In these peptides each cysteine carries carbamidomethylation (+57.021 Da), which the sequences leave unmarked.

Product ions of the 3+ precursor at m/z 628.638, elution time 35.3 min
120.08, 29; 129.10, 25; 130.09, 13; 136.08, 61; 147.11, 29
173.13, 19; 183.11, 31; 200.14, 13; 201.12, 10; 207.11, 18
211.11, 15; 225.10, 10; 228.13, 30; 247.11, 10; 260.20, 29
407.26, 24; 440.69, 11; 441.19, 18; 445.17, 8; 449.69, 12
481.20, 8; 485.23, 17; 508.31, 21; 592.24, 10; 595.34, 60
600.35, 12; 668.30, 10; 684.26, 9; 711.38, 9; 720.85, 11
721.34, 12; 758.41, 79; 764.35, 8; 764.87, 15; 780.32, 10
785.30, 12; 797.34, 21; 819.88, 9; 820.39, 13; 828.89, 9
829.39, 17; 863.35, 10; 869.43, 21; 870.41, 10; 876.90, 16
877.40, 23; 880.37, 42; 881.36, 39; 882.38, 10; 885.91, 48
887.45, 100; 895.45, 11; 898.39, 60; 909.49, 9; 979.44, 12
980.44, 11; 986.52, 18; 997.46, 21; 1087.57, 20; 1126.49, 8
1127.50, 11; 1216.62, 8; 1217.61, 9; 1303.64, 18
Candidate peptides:
1. LNESHSETVEYSTFIK, probability 99%
Modifications: none
Matched intensity: 85%
Precursor neutral mass: 1882.892 Da
Order taken from the database: E3-S4
Identified fragments: 147.11 = y1, 260.20 = y2, 407.26 = y3, 508.31 = y4, 595.34 = y5, 758.41 = y6, 887.45 = y7, 986.52 = y8, 1087.57 = y9, 1216.62 = y10, 1303.64 = y11, 720.85 = y12++, 828.89 = y14++, 885.91 = y15++, 228.13 = b2, 668.30 = b6, 797.34 = b7, 898.39 = b8, 449.69 = b8++, 997.46 = b9, 1126.49 = b10, 129.10 = y1-H2O, 130.09 = y1-NH3, 869.43 = y7-H2O, 870.41 = y7-NH3, 819.88 = y14-H2O++, 820.39 = y14-NH3++, 876.90 = y15-H2O++, 877.40 = y15-NH3++, 211.11 = b2-NH3, 780.32 = b7-NH3, 880.37 = b8-H2O, 881.36 = b8-NH3, 440.69 = b8-H2O++, 441.19 = b8-NH3++, 979.44 = b9-H2O, 980.44 = b9-NH3, 200.14 = a2, 173.13 = internal-TV-CO, 183.11 = internal-TV-H2O, 201.12 = internal-TV, 225.10 = internal-SH, 120.08 = Imm-F, 136.08 = Imm-Y, 721.34 = y12++ isotope, 1127.50 = b10 isotope, 1217.61 = y10 isotope

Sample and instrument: Sample species: Caenorhabditis elegans. Recorded for this sample: material: embryos; treatment: heat stress (26 °C); extract: GFP-Trap immunoprecipitation. The sample was digested using trypsin. Spectra from Orbitrap Exploris 480, fragmentation method HCD.